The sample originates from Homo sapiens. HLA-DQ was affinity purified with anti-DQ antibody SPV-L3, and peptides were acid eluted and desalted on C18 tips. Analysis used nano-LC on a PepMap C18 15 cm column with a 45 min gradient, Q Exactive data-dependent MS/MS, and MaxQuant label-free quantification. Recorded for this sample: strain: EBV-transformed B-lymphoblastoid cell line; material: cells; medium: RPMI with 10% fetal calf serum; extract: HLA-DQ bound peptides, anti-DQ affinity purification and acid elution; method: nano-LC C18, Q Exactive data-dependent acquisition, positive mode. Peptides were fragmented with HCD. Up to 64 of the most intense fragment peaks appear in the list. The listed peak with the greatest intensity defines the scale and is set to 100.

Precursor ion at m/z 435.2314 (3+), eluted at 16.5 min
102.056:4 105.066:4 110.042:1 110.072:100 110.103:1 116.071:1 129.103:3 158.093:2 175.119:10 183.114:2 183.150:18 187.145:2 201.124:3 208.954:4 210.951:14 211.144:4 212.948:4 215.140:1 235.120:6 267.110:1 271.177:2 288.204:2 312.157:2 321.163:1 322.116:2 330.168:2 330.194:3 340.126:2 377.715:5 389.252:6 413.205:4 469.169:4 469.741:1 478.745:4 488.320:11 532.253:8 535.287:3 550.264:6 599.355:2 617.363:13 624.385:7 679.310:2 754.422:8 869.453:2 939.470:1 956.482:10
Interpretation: HPISDHEVTLR
Assignment confidence: 0.99
Modifications: none | Elemental formula: C56H90N18O18 | Calculated monoisotopic mass: 1302.6680 Da | Precursor mass error: +3.3 ppm | Backbone bonds with an ion: 9 of 10 | Neutral mass: 1302.672 Da
Assignments:
  102.056 imm E
  110.072 imm H
  158.093 y1-17
  175.119 y1
  183.114 internal IS-18
  183.150 internal PI-28
  187.145 internal TL-28
  201.124 internal IS
  211.144 internal PI
  215.140 internal TL
  235.120 b2
  267.110 internal HE
  271.177 y2-17
  288.204 y2
  312.157 internal EVT-18
  322.116 internal SDH-18
  330.168 internal EVT
  330.194 b3-18
  340.126 internal SDH
  377.715 y6^2+
  389.252 y3
  413.205 internal PISD
  469.169 internal SDHE
  469.741 y8-18^2+
  478.745 y8^2+
  488.320 y4
  532.253 b5-18
  535.287 y9^2+
  550.264 b5
  599.355 y5-18
  617.363 y5
  679.310 internal PISDHE
  754.422 y6
  869.453 y7
  956.482 y8